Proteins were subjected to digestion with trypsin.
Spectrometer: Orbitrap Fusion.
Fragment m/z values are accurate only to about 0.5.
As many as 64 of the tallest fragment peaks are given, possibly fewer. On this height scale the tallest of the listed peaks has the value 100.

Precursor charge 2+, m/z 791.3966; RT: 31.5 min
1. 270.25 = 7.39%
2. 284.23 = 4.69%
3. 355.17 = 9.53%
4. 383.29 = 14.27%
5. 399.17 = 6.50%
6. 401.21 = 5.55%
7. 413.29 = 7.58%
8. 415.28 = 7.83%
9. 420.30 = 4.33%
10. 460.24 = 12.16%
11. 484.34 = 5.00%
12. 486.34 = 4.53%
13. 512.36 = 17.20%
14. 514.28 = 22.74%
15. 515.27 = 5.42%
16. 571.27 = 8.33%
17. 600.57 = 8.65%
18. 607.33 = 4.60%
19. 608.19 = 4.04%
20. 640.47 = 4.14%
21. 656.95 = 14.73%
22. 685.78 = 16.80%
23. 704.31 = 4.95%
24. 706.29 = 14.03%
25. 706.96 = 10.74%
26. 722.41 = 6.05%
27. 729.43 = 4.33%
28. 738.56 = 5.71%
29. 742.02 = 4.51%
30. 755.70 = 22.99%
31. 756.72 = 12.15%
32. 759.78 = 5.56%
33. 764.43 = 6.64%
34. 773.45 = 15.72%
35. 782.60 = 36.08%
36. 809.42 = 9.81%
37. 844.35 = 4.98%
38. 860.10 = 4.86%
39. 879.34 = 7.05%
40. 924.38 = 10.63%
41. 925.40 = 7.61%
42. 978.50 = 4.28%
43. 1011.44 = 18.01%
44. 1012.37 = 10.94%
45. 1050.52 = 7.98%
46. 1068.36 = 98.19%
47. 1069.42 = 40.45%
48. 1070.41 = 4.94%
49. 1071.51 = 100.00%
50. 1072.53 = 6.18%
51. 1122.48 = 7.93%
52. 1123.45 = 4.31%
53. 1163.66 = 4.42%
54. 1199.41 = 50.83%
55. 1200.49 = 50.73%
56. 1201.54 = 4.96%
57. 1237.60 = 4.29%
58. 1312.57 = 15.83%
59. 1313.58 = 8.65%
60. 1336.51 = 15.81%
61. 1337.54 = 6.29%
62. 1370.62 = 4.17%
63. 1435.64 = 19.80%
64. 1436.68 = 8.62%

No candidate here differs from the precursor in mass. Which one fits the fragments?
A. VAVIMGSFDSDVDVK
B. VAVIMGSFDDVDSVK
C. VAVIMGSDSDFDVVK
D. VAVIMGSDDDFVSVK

Candidate C, VAVIMGSDSDFDVVK.

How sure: 99%
Annotated peaks: [(460.24, "y4"), (607.33, "y5"), (722.41, "y6"), (809.42, "y7"), (924.38, "y8"), (1011.44, "y9"), (1068.36, "y10"), (1199.41, "y11"), (600.57, "y11 2+"), (1312.57, "y12"), (656.95, "y12 2+"), (706.29, "y13 2+"), (742.02, "y14 2+"), (270.25, "b3"), (383.29, "b4"), (514.28, "b5"), (571.27, "b6"), (773.45, "b8"), (1122.48, "b11"), (1237.60, "b12"), (1336.51, "b13"), (1435.64, "b14"), (704.31, "y6-H2O"), (1050.52, "y10-H2O"), (355.17, "a4"), (486.34, "a5"), (782.60, "precursor-H2O 2+"), (515.27, "b5 isotope"), (925.40, "y8 isotope"), (1012.37, "y9 isotope"), (1069.42, "y10 isotope"), (1123.45, "b11 isotope"), (1313.58, "y12 isotope"), (1337.54, "b13 isotope"), (1436.68, "b14 isotope")]